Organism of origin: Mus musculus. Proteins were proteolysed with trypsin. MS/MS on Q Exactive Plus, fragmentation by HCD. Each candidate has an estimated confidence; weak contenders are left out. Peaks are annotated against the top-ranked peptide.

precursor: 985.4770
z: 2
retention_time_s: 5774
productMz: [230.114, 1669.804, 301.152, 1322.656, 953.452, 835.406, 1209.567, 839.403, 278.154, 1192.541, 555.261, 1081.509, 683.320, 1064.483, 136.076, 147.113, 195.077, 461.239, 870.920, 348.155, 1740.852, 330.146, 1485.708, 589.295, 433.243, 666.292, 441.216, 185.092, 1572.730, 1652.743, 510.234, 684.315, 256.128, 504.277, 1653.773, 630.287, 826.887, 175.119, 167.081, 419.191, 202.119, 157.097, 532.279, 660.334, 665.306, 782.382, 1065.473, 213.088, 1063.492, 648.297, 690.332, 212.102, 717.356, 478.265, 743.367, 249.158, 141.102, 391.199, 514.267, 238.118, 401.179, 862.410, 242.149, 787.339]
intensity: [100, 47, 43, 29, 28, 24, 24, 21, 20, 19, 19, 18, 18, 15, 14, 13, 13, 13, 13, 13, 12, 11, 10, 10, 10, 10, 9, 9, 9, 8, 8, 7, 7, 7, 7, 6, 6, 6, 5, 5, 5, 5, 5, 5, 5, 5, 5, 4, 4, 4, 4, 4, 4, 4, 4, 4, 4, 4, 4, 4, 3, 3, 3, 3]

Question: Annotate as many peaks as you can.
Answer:
ion	m/z
b2	230.114
y14	1669.804
b3	301.152
y11	1322.656
y8	953.452
y14 2+	835.406
y10	1209.567
y7	839.403
y2	278.154
y10-NH3	1192.541
y4	555.261
y9	1081.509
y5	683.320
y9-NH3	1064.483
imm(Y)	136.076
y1	147.113
internal-PSYL	461.239
y15 2+	870.920
internal-PSY	348.155
y15	1740.852
internal-PSY-H2O	330.146
y12	1485.708
internal-PSYLQ	589.295
y5-NH3	666.292
y3	441.216
internal-PS	185.092
y13	1572.730
internal-APS	256.128
b6-H2O	630.287
y14-NH3 2+	826.887
internal-PS-H2O	167.081
internal-APSY	419.191
a2	202.119
internal-GV	157.097
y6	782.382
b2-NH3	213.088
b6	648.297
b2-H2O	212.102
internal-PSYLQQ	717.356
y12 2+	743.367
internal-APS-H2O	238.118
y15-NH3 2+	862.410
internal-LQ	242.149

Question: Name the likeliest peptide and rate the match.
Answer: TQAPSYLQQNGVQNYMK (prob. 0.99)

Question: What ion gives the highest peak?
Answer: The ion at m/z 230.114 is b2, corresponding to the first 2 residues (TQ), charge 1+.

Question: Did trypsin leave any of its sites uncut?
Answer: No missed sites.

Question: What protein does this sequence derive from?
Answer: Cullin-5 (Cul5, Q9D5V5), residues 216 to 232.